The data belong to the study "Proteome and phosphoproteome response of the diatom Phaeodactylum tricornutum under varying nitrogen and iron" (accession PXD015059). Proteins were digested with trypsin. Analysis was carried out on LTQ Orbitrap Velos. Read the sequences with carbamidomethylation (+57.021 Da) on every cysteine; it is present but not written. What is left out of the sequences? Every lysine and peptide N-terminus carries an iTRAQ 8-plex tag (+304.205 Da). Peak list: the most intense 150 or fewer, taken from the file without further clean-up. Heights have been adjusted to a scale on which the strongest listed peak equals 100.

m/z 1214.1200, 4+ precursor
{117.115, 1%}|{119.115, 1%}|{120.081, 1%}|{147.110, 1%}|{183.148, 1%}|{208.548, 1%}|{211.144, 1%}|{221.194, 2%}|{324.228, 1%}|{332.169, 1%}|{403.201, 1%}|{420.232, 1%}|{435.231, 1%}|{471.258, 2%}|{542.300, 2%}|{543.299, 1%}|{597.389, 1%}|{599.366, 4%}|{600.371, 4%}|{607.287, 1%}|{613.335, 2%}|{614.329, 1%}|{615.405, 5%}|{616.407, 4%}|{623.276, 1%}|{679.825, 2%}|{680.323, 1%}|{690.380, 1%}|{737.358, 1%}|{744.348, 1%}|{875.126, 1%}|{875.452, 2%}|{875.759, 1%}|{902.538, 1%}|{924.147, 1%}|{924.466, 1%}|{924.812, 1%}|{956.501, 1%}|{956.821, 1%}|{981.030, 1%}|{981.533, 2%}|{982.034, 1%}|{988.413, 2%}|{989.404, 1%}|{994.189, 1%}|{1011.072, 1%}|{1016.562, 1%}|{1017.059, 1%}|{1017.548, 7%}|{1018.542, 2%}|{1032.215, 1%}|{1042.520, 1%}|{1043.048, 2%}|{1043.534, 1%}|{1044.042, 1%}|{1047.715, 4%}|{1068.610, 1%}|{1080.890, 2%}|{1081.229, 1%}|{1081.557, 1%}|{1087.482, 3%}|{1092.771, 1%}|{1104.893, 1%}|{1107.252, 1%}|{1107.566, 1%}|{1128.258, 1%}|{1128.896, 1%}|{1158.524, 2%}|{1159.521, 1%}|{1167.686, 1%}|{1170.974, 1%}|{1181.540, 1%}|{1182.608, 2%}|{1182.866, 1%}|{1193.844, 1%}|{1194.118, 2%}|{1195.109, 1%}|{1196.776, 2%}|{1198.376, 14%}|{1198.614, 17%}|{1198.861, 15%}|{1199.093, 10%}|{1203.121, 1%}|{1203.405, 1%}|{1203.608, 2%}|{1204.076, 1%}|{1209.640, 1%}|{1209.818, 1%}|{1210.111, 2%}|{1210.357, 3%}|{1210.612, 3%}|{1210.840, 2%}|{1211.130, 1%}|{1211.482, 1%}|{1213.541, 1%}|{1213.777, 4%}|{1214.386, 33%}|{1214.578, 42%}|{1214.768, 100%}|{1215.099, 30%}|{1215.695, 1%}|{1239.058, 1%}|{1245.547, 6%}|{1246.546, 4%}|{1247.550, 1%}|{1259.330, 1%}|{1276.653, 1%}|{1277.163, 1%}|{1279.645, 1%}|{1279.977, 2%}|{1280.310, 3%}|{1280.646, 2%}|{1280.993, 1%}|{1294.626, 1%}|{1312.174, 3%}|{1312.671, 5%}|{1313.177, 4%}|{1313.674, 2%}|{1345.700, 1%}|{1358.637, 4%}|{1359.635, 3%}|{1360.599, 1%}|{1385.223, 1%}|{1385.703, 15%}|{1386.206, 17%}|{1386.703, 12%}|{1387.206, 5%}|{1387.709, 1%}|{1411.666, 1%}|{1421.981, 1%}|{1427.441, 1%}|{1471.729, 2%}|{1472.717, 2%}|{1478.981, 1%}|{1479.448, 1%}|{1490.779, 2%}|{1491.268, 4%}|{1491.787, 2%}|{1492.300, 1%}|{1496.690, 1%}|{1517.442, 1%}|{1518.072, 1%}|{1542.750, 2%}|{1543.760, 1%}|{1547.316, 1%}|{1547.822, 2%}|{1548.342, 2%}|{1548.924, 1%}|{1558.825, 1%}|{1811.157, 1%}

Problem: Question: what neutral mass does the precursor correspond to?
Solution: 4852.451 Da, where the mass equals 4 times (m/z − 1.00728).

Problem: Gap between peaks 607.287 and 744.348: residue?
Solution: The spacing comes out at 137.061. That corresponds to histidine (H), residue mass 137.059.

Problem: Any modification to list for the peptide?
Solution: Yes, oxidation on M25 and oxidation on M39.

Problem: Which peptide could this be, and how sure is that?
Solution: DGVNVLDPDDLAKASGNDFAFPIIM[+15.9949]AAIISAVDEHGDLM[+15.9949]R (0.99)

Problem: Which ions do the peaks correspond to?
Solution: 435.231 -> y(3), 607.287 -> y(5), 744.348 -> y(6), 988.413 -> y(8), 1087.482 -> y(9), 1158.524 -> y(10), 1245.547 -> y(11), 623.276 -> y(11)²⁺, 1358.637 -> y(12), 679.825 -> y(12)²⁺, 1471.729 -> y(13), 1542.750 -> y(14), 1042.520 -> y(19)²⁺, 1411.666 -> y(26)²⁺, 1279.645 -> y(33)³⁺, 420.232 -> b(1), 690.380 -> b(4), 902.538 -> b(6), 1017.548 -> b(7), 981.030 -> b(13)²⁺, 1016.562 -> b(14)²⁺, 1203.121 -> b(18)²⁺, 1276.653 -> b(19)²⁺, 1312.174 -> b(20)²⁺, 1385.703 -> b(21)²⁺, 1490.779 -> b(23)²⁺, 1547.316 -> b(24)²⁺, 1107.566 -> y(20)-NH3²⁺, 1194.118 -> b(18)-H2O²⁺, 1209.640 -> prec-H2O⁴⁺, 324.228 -> int PII, 403.201 -> int IM[+15.9949]AA, 542.300 -> int PIIM[+15.9949]A, 613.335 -> int PIIM[+15.9949]AA, 117.115 -> reporter, 119.115 -> reporter, 543.299 -> int PIIM[+15.9949]A 13C, 680.323 -> y(12)²⁺ 13C, 981.533 -> b(13)²⁺ 13C, 982.034 -> b(13)²⁺ 13C2, 1017.059 -> b(14)²⁺ 13C, 1159.521 -> y(10) 13C, 1246.546 -> y(11) 13C, 1247.550 -> y(11) 13C2, 1277.163 -> b(19)²⁺ 13C, 1279.977 -> y(33)³⁺ 13C, 1280.310 -> y(33)³⁺ 13C2, 1280.646 -> y(33)³⁺ 13C3, 1312.671 -> b(20)²⁺ 13C, 1313.177 -> b(20)²⁺ 13C2, 1313.674 -> b(20)²⁺ 13C3, 1359.635 -> y(12) 13C, 1386.206 -> b(21)²⁺ 13C, 1386.703 -> b(21)²⁺ 13C2, 1387.206 -> b(21)²⁺ 13C3, 1491.268 -> b(23)²⁺ 13C, 1543.760 -> y(14) 13C, 1547.822 -> b(24)²⁺ 13C